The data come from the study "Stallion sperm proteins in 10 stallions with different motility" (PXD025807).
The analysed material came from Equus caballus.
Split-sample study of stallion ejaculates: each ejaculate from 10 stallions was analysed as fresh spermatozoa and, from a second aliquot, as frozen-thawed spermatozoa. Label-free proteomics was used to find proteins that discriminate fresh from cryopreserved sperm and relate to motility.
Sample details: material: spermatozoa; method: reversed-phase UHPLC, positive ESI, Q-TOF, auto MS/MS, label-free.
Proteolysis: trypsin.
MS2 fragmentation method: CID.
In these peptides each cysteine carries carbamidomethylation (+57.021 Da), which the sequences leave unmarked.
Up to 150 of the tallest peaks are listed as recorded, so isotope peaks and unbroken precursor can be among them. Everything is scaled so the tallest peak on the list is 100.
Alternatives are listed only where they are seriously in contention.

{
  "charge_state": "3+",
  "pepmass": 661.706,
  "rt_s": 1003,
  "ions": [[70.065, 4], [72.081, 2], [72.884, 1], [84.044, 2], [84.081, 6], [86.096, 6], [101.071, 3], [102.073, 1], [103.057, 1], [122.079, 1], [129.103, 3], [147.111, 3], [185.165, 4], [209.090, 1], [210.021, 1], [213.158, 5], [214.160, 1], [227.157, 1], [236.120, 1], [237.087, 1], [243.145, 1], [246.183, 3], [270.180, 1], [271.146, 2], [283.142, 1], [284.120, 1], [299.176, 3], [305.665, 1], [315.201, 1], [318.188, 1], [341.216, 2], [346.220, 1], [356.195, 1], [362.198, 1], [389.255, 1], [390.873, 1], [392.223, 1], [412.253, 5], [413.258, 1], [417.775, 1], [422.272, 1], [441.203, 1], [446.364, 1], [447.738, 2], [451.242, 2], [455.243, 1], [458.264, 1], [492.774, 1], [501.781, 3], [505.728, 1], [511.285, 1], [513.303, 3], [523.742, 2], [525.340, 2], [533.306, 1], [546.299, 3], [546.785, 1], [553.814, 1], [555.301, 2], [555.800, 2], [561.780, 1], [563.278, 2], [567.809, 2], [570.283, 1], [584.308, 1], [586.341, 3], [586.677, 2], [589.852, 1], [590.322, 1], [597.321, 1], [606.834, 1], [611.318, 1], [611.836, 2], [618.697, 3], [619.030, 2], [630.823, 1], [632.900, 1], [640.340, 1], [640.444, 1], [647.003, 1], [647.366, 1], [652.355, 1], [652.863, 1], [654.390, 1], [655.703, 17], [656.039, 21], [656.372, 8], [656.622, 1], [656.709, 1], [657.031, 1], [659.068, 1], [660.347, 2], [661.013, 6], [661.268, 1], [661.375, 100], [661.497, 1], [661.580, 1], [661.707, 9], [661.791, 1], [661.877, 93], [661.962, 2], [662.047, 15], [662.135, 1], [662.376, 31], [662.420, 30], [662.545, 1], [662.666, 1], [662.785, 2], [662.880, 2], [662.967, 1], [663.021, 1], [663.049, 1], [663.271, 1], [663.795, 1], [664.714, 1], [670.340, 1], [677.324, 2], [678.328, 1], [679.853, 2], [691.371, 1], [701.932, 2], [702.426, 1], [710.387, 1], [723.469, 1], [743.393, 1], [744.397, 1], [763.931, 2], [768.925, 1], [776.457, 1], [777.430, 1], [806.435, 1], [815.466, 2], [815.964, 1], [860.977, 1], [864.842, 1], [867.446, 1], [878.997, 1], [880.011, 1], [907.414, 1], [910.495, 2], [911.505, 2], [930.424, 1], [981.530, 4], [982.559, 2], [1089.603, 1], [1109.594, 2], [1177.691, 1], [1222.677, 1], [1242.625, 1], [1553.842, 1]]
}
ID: EPKPEPKPVEEVVLPPAK
Reliability: confident
Not ruled out: none
PTMs: none | Calculated mass: 1982.1088 Da | Intensity explained: 21% | Protein's organism: Equus caballus | Precursor neutral mass: 1982.096 Da | Residues whose order the peaks leave open: E1-P2, K3-K7, P8-V9, P16-A17
Peak assignments: y1+ +K (147.111); y3+ +PA (315.201); y4+ +P (412.253); y5+ +L (525.340); y7+ +VV (723.469); y11+ (1177.691); y16++ (878.997); y16+++ (586.341); b7+ (806.435); b9++ +PV (501.781); b11++ +EE (630.823); y1-H2O+ (129.103); b2-H2O+ (209.090); b5-H2O+ (563.278); b9-H2O++ (492.774); b11-H2O+ (1242.625); b14-H2O+ (1553.842); b14-H2O++ (777.430); b17-NH3++ (910.495); parent-H2O+++ (655.703); parent+++ (661.707); internal-PKPV (422.272); imm. P (70.065); imm. V (72.081); imm. E-H2O (84.044); imm. K-NH3 (84.081); imm. L/I (86.096); y4+ isotope (413.258); y16+++ isotope (586.677); parent-H2O+++ isotope (656.039); parent-H2O+++ 2nd isotope (656.372); parent-H2O+++ 3rd isotope (656.709)